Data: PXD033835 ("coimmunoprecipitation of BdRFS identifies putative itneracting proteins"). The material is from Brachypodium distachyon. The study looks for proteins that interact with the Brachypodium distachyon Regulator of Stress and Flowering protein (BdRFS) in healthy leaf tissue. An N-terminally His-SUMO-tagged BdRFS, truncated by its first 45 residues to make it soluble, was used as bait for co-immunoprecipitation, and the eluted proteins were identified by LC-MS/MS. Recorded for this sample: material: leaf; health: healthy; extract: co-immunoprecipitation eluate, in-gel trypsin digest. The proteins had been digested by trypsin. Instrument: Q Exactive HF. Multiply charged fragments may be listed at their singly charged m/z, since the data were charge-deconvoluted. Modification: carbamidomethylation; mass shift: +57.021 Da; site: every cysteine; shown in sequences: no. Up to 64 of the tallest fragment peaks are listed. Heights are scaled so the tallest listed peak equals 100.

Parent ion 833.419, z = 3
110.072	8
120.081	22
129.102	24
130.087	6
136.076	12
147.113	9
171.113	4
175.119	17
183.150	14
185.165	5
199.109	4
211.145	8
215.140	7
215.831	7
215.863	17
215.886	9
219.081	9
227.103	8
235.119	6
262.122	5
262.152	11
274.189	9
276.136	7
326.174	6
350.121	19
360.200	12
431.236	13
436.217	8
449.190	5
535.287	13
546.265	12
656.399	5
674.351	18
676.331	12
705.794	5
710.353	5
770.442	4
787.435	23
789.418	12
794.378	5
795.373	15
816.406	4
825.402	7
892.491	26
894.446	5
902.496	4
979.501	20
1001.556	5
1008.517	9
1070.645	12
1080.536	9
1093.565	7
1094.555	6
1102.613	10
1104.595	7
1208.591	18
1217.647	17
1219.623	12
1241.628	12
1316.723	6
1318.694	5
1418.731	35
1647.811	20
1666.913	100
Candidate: GHN[+0.9840]DVVTAIATPIDNSPFIVSSSR, likely, 75%
Precursor neutral mass: 2497.235 Da
Fragment annotation: 110.072 [immonium H], 120.081 [immonium F], 175.119 [y1], 262.152 [y2], 326.174 [internal PID], 436.217 [y4], 535.287 [y5], 795.373 [b8], 892.491 [y8], 1080.536 [b11], 1093.565 [y10], 1208.591 [y11], 1418.731 [y13]